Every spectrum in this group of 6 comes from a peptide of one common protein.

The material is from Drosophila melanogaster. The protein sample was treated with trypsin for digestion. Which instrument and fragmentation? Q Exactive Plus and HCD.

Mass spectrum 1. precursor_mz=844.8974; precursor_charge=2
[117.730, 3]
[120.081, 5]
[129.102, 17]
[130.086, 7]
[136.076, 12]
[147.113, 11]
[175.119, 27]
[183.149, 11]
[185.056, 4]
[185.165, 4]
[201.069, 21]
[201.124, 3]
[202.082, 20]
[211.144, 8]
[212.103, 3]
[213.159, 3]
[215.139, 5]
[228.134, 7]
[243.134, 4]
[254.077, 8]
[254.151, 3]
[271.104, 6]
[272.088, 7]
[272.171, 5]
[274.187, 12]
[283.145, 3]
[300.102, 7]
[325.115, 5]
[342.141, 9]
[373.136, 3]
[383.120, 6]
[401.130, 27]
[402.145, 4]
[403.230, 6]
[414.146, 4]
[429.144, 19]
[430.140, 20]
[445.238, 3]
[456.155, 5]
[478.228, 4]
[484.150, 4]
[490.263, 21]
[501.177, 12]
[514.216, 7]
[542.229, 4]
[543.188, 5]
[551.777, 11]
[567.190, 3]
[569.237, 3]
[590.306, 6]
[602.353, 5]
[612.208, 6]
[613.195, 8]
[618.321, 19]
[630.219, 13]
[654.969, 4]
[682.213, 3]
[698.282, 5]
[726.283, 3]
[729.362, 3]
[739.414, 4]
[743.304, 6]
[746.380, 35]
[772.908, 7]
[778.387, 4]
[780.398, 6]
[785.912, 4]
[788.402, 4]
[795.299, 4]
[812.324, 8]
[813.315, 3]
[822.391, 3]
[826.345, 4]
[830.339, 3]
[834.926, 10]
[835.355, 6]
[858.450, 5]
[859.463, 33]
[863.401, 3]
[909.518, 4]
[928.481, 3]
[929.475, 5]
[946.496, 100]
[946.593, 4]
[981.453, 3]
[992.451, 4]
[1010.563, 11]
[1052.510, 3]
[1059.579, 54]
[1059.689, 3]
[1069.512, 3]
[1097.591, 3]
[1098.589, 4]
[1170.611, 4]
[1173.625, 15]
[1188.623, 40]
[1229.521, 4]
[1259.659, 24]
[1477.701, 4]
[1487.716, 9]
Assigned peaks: y1 (175.119) | b2-NH3 (185.056) | int(LS) (201.124) | b2 (202.082) | int(EL-CO) (215.139) | int(EL) (243.134) | y2 (274.187) | int(C(nem)A) (300.102) | a3 (402.145) | y3 (403.230) | int(NC(nem)A) (414.146) | int(C(nem)AE) (429.144) | b3 (430.140) | b4-NH3 (484.150) | y4 (490.263) | b4 (501.177) | int(C(nem)AEL) (542.229) | int(NC(nem)AE) (543.188) | b5-H2O (612.208) | b5-NH3 (613.195) | y5 (618.321) | b5 (630.219) | b6-NH3 (726.283) | b6 (743.304) | y6 (746.380) | b7-H2O (812.324) | b7-NH3 (813.315) | b7 (830.339) | y7 (859.463) | y8-H2O (928.481) | y8-NH3 (929.475) | y8 (946.496) | y9 (1059.579) | y10-H2O (1170.611) | y10 (1188.623) | y11 (1259.659) | y12 (1487.716)
Putative peptide: SNC(nem)AELSLQQSEVR
Chance of being right: 99%

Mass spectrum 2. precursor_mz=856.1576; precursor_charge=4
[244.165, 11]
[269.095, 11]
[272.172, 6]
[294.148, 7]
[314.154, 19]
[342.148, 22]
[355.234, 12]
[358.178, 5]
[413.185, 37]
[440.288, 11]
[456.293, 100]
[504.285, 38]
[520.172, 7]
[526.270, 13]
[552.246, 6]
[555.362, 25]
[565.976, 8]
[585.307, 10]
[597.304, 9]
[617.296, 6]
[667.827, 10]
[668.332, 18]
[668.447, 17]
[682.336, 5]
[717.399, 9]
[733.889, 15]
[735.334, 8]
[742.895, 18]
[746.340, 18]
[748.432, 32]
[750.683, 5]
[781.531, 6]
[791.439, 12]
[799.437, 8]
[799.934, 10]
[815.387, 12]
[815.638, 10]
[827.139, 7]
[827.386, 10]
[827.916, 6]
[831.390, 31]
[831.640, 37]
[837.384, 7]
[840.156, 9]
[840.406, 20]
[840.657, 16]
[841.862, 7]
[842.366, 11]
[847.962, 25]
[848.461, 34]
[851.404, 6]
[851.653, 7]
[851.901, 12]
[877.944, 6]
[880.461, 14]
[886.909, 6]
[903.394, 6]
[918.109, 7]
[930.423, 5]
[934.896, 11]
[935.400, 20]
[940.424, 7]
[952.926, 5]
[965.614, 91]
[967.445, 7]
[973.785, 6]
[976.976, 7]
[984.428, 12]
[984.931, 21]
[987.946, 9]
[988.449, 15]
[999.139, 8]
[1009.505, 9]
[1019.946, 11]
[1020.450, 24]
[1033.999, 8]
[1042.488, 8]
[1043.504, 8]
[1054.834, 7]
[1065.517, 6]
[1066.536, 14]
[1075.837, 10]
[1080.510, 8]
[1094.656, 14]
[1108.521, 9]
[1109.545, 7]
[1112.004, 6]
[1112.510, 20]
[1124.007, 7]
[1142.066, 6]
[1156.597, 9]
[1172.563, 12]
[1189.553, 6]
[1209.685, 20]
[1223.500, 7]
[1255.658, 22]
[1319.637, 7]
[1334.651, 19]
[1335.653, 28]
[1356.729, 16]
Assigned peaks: y2 (294.148) | y4-CH4SO (440.288) | y4 (504.285) | y6 (717.399) | b13(2+) (735.334) | b20(3+) (750.683) | y28(4+) (831.390) | y28(4+) M+1 (831.640) | b15(2+) (837.384) | parent-CH4SO(4+) (840.156) | parent-CH4SO(4+) M+1 (840.406) | parent-CH4SO(4+) M+2 (840.657) | y21(3+) (851.404) | parent-H2O(4+) (851.653) | parent-NH3(4+) (851.901) | y7 (880.461) | b16(2+) (886.909) | y23(3+) (918.109) | b17(2+) (930.423) | b24(3+) (940.424) | b9-NH3 (967.445) | y16(2+) (976.976) | b18(2+) (987.946) | b18(2+) M+1 (988.449) | y25(3+) (999.139) | y8 (1009.505) | y17(2+) (1033.999) | b27(3+) (1043.504) | y27(3+) (1075.837) | y9 (1172.563) | y10 (1319.637)
Putative peptide: VPTENESLNFSHNFGVSDKFYEYNVPLM(ox)K
Chance of being right: 99%

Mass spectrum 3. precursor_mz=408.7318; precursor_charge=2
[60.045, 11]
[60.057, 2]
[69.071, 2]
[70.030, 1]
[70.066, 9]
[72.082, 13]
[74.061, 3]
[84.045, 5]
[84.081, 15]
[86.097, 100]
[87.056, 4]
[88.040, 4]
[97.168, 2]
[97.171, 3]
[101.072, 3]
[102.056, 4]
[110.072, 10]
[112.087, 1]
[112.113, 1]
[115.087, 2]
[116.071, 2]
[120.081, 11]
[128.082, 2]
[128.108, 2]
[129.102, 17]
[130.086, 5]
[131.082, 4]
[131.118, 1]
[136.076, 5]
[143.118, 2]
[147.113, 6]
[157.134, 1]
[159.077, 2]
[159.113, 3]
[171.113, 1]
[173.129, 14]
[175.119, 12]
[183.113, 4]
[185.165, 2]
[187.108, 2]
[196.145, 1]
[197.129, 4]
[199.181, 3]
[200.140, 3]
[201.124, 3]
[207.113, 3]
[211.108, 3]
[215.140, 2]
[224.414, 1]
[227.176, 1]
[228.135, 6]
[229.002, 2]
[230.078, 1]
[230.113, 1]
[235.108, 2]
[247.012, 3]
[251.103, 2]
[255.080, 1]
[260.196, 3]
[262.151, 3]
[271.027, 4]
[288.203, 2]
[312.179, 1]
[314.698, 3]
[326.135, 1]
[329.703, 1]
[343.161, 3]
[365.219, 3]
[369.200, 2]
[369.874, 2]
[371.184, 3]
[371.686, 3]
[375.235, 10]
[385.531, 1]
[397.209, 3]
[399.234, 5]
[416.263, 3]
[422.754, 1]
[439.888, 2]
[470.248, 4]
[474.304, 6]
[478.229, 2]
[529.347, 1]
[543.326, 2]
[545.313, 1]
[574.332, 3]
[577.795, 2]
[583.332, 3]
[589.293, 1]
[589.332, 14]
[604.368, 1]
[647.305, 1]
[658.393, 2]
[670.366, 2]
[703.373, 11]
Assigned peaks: imm S (60.045) | imm V (72.082) | imm L/I (86.097) | imm N (87.056) | imm D (88.040) | imm R-NH3 (112.087) | int(IS-CO) (173.129) | y1 (175.119) | int(IS-H2O) (183.113) | a2 (200.140) | int(IS) (201.124) | b2-NH3 (211.108) | b2 (228.135) | int(ND) (230.078) | y2 (262.151) | b3-NH3 (326.135) | b3 (343.161) | y3 (375.235) | y4 (474.304) | y5 (589.332) | y6 (703.373)
Putative peptide: INDVISR
Chance of being right: 99%

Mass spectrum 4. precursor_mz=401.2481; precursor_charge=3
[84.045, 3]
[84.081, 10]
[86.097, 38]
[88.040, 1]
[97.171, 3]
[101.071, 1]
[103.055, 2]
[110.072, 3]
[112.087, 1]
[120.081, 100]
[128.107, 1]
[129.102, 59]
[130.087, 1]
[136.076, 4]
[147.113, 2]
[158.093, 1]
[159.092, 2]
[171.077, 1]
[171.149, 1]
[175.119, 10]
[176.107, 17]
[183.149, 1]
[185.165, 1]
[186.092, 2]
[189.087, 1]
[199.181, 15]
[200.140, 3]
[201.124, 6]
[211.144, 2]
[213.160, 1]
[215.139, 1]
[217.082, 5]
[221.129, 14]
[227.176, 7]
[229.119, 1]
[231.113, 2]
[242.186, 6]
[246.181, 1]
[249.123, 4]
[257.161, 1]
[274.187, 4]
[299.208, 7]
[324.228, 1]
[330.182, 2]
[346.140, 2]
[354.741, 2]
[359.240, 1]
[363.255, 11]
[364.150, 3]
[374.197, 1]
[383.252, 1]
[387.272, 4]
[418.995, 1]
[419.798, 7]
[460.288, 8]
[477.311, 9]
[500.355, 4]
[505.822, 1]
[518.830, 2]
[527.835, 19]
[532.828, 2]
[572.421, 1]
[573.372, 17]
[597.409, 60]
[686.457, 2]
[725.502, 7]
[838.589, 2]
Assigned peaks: imm K-NH3 (84.081) | imm L/I (86.097) | imm D (88.040) | imm R-NH3 (112.087) | imm F (120.081) | y1-NH3 (158.093) | y1 (175.119) | int(PL-CO) (183.149) | int(IV-CO) (185.165) | int(TD-CO) (189.087) | int(LI-CO) (199.181) | int(DI-CO) (201.124) | int(PL) (211.144) | int(IV) (213.160) | int(TD) (217.082) | a2 (221.129) | int(LI) (227.176) | int(DI) (229.119) | b2-H2O (231.113) | int(IK) (242.186) | b2 (249.123) | y2-NH3 (257.161) | y2 (274.187) | y5(2+) (299.208) | int(PLI) (324.228) | b3-H2O (346.140) | y6-NH3(2+) (354.741) | y6(2+) (363.255) | b3 (364.150) | y3 (387.272) | y7(2+) (419.798) | y8(2+) (477.311) | y4 (500.355) | y9-H2O(2+) (518.830) | y9(2+) (527.835) | y5 (597.409) | y6 (725.502) | y7 (838.589)
Putative peptide: FTDIKPLIVR
Chance of being right: 99%

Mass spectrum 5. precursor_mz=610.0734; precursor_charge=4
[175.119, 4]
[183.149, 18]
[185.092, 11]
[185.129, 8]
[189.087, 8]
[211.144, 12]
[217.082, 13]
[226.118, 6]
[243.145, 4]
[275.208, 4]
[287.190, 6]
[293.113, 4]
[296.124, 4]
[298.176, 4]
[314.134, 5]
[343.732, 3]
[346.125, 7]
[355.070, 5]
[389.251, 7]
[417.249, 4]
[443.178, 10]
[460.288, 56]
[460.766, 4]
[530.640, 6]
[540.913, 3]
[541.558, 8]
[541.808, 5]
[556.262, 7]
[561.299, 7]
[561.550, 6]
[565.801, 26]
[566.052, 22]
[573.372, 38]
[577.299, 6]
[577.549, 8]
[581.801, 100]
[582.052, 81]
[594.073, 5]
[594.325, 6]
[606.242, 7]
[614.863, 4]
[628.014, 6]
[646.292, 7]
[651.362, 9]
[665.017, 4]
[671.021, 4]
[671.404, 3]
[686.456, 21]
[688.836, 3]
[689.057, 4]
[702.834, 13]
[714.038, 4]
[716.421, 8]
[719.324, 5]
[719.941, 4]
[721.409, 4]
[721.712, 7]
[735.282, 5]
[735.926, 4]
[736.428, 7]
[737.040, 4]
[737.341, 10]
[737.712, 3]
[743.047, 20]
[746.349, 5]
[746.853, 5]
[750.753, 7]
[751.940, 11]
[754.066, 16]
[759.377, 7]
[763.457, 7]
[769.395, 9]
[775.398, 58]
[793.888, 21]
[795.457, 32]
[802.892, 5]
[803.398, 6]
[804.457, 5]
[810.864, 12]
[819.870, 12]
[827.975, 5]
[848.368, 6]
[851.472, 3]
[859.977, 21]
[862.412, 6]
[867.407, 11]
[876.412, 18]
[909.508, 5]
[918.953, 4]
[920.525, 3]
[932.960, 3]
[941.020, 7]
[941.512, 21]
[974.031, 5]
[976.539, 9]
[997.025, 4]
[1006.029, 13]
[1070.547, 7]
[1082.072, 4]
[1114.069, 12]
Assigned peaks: a2 (183.149) | int(PS) (185.092) | int(AL) (185.129) | int(SE-CO) (189.087) | b2 (211.144) | int(SE) (217.082) | int(NK) (243.145) | y2 (275.208) | y5(2+) (287.190) | int(EY) (293.113) | int(PSE-H2O) (296.124) | b3 (298.176) | int(PSE) (314.134) | y6(2+) (343.732) | int(SEE) (346.125) | y3 (389.251) | y7(2+) (417.249) | int(PSEE) (443.178) | y4 (460.288) | y8(2+) (460.766) | y14(3+) (530.640) | b5 (556.262) | y5 (573.372) | y20(4+) (581.801) | y20(4+) M+1 (582.052) | parent-CH4SO(4+) (594.073) | parent-CH4SO(4+) M+1 (594.325) | int(PSEEY) (606.242) | y16(3+) (628.014) | y11-NH3(2+) (651.362) | y17(3+) (671.021) | y6 (686.456) | b12(2+) (702.834) | y18(3+) (714.038) | y12(2+) (716.421) | b6 (719.324) | y13-CH4SO(2+) (719.941) | int(PSEEYE) (735.282) | y19(3+) (743.047) | y13(2+) (751.940) | b13(2+) (759.377) | y14-CH4SO(2+) (763.457) | y20(3+) (775.398) | b14-H2O(2+) (793.888) | y14(2+) (795.457) | b14(2+) (802.892) | b14(2+) M+1 (803.398) | y15-CH4SO(2+) (827.975) | b7 (848.368) | y15-NH3(2+) (851.472) | y15(2+) (859.977) | b15-H2O(2+) (867.407) | b15(2+) (876.412) | y16-CH4SO(2+) (909.508) | y8 (920.525) | b16(2+) (932.960) | y16(2+) (941.512) | y17-CH4SO(2+) (974.031) | y17-H2O(2+) (997.025) | y17(2+) (1006.029) | y18(2+) (1070.547) | y19-CH4SO(2+) (1082.072) | y19(2+) (1114.069)
Putative peptide: IPSEEYESALRELSM(ox)LLANKK
Chance of being right: 99%

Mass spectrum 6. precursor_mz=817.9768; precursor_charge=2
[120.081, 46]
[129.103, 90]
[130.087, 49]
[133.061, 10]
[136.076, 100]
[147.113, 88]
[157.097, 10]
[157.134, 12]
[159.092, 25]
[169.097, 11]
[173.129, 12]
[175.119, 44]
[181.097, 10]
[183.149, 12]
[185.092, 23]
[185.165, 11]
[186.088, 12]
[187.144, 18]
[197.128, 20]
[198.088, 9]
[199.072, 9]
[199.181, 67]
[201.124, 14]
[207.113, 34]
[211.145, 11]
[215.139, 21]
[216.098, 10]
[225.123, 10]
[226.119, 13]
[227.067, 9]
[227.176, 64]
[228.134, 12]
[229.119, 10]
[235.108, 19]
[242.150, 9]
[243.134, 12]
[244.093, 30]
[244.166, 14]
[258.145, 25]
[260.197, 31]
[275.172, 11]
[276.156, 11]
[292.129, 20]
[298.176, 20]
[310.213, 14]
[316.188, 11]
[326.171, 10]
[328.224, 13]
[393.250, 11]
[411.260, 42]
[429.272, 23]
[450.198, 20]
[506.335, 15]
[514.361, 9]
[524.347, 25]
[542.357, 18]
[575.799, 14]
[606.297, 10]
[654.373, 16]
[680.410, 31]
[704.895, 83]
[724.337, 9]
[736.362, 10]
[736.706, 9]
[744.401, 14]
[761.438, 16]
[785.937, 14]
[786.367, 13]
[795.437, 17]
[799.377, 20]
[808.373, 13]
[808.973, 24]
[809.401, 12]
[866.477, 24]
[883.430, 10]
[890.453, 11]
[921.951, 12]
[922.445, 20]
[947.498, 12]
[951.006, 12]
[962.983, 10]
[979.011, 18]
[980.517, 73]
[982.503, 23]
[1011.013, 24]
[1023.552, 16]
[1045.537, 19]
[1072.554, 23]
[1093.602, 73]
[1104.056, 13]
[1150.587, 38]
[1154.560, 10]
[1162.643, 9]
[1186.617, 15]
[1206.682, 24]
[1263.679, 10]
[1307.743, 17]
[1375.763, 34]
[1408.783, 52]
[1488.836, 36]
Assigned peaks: y1-H2O (129.103) | y1-NH3 (130.087) | imm Y (136.076) | y1 (147.113) | int(NA) (186.088) | int(IT-CO) (187.144) | int(IT-H2O) (197.128) | a2 (199.181) | int(IT) (215.139) | b2 (227.176) | int(LN) (228.134) | y2 (260.197) | int(ITT-H2O) (298.176) | b3-H2O (310.213) | int(ITT) (316.188) | b3 (328.224) | b4-H2O (411.260) | b4 (429.272) | a5 (514.361) | b5-H2O (524.347) | b5 (542.357) | y11(2+) (654.373) | y5 (680.410) | y12(2+) (704.895) | y13(2+) (761.438) | y6 (795.437) | parent-H2O(2+) (808.973) | y7 (866.477) | y8 (980.517) | y9 (1093.602) | y10 (1206.682) | y11 (1307.743) | b12 (1375.763) | y12 (1408.783) | b13 (1488.836)
Putative peptide: LITTLLNADRTYLK
Chance of being right: 99%

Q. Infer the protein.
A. Ectopic P granules protein 5 homolog (Epg5, Q9VE34).